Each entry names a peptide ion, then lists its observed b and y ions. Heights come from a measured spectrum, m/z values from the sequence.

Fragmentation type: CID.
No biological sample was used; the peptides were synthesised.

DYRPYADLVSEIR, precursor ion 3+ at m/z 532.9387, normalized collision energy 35
mz[175.1190] = 2 = y1
mz[252.6425] = 1 = y4(2+)
mz[288.2030] = 9 = y2
mz[302.1767] = 9 = y5(2+)
mz[358.7187] = 4 = y6(2+)
mz[383.6796] = 2 = b6(2+)
mz[416.2322] = 3 = y7(2+)
mz[417.2456] = 15 = y3
mz[435.1987] = 2 = b3
mz[441.1931] = 6 = b7(2+)
mz[497.7351] = 57 = b8(2+)
mz[504.2776] = 100 = y4
mz[547.2693] = 60 = b9(2+)
mz[581.8088] = 3 = y10(2+)
mz[590.7853] = 29 = b10(2+)
mz[603.3461] = 42 = y5
mz[655.3066] = 10 = b11(2+)
mz[659.8593] = 3 = y11(2+)
mz[695.3148] = 2 = b5
mz[711.8486] = 7 = b12(2+)
mz[716.4301] = 2 = y6
mz[766.3519] = 4 = b6
mz[881.3788] = 13 = b7
mz[994.4629] = 22 = b8

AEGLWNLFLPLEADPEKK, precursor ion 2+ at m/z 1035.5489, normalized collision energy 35
mz[371.1925] = 2 = b4
mz[501.3031] = 57 = y4
mz[513.7769] = 2 = y9(2+)
mz[557.2719] = 6 = b5
mz[570.3190] = 1 = y10(2+)
mz[616.3301] = 7 = y5
mz[671.3148] = 5 = b6
mz[687.3672] = 11 = y6
mz[700.3952] = 2 = y12(2+)
mz[757.4167] = 3 = y13(2+)
mz[784.3988] = 16 = b7
mz[816.4098] = 8 = y7
mz[850.4564] = 23 = y14(2+)
mz[906.9984] = 3 = y15(2+)
mz[929.4938] = 4 = y8
mz[931.4672] = 17 = b8
mz[935.5091] = 37 = y16(2+)
mz[962.4962] = 2 = b17(2+)
mz[1000.0304] = 11 = y17(2+)
mz[1026.5466] = 100 = y9
mz[1044.5513] = 16 = b9
mz[1139.6306] = 73 = y10
mz[1141.6040] = 4 = b10
mz[1254.6881] = 4 = b11
mz[1286.6991] = 89 = y11
mz[1383.7307] = 5 = b12
mz[1399.7832] = 23 = y12
mz[1454.7678] = 3 = b13
mz[1513.8260] = 31 = y13
mz[1569.7948] = 18 = b14
mz[1699.9054] = 8 = y14
mz[1795.8901] = 3 = b16

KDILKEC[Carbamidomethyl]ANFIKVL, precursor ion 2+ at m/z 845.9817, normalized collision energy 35
mz[357.2133] = 4 = b3
mz[359.2653] = 7 = y3
mz[470.2973] = 7 = b4
mz[472.3493] = 2 = y4
mz[598.3923] = 6 = b5
mz[610.3106] = 6 = b10(2+)
mz[611.3367] = 1 = y10(2+)
mz[619.4178] = 2 = y5
mz[666.8527] = 16 = b11(2+)
mz[724.4207] = 4 = y12(2+)
mz[727.4349] = 3 = b6
mz[730.9001] = 25 = b12(2+)
mz[733.4607] = 4 = y6
mz[780.4343] = 100 = b13(2+)
mz[781.9342] = 8 = y13(2+)
mz[804.4978] = 2 = y7
mz[887.4655] = 1 = b7
mz[958.5026] = 3 = b8
mz[964.5284] = 4 = y8
mz[1072.5455] = 4 = b9
mz[1093.5710] = 6 = y9
mz[1219.6140] = 6 = b10
mz[1221.6660] = 4 = y10
mz[1332.6980] = 16 = b11
mz[1334.7501] = 2 = y11
mz[1447.8341] = 2 = y12